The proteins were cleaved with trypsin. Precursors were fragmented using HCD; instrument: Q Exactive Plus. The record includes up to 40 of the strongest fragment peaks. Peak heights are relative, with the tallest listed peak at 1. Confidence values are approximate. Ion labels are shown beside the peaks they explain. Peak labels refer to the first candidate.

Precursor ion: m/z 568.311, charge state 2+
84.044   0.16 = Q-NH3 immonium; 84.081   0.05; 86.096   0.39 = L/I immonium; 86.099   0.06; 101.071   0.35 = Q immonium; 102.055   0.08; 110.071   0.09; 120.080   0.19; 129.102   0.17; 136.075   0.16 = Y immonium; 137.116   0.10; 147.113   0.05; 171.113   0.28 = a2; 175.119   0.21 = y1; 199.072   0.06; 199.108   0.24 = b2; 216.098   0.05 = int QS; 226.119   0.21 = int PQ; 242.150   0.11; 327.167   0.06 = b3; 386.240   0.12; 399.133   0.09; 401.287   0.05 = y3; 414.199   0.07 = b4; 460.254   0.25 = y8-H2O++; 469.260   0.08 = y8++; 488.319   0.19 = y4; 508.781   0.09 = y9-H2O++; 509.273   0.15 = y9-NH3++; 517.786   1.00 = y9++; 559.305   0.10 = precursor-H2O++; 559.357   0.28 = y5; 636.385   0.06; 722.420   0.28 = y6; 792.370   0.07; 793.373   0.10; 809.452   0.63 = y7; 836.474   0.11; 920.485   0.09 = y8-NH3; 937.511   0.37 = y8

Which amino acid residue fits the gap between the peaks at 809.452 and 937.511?
They sit 128.059 apart, and that matches glutamine (Q) (residue mass 128.059).

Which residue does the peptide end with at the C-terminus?
Arginine, i.e. R.

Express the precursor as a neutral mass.
It is 1134.607 Da, since (m/z − 1.00728) × 2 gives that value.

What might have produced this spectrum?
TPQSYASLIR 99%